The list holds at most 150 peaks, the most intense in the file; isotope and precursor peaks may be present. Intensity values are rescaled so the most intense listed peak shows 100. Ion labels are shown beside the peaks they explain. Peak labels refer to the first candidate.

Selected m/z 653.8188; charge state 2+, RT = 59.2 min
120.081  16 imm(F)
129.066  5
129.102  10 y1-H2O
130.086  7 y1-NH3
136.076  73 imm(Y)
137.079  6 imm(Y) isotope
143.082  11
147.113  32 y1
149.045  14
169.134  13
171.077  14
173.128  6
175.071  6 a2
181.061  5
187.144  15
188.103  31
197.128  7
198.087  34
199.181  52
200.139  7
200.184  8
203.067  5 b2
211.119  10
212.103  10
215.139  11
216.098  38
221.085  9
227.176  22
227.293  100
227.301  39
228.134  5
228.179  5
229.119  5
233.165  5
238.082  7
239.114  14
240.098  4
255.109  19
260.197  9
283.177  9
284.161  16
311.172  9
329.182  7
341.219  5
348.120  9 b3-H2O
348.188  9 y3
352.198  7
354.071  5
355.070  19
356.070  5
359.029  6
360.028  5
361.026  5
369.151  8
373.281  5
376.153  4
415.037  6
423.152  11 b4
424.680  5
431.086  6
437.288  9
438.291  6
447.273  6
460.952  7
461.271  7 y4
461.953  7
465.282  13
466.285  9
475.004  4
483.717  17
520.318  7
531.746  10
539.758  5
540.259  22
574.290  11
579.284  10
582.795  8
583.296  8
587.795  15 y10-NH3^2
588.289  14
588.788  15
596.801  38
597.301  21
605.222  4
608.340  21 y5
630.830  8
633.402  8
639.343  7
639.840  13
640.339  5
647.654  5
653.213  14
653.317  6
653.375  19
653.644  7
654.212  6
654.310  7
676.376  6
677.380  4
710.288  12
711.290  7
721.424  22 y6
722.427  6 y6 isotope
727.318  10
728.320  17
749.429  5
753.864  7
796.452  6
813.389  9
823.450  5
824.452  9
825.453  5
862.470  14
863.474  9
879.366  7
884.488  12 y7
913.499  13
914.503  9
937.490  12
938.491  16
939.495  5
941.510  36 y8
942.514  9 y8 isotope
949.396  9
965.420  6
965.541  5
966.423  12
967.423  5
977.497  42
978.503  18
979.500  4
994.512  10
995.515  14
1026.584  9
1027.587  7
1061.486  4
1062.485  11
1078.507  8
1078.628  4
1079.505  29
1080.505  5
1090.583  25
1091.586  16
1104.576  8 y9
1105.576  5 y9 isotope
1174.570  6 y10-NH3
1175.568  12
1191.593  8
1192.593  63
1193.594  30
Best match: DSYGYIFLSNK (confidence 0.99)
PTMs: none
Monoisotopic mass: 1305.6241 Da
Precursor mass error: -0.8 ppm
Backbone bonds with an ion: 8 of 10
Protein's organism: Homo sapiens
Residues whose order the peaks leave open: D1-S2, S9-N10

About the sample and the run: In terms of species, the sample is from Homo sapiens. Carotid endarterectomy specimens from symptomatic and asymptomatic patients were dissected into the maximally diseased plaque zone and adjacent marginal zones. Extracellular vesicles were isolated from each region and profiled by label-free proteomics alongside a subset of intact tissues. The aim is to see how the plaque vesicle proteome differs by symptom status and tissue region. Proteins were digested with trypsin. Instrument = Orbitrap Exploris 480; fragmentation = HCD.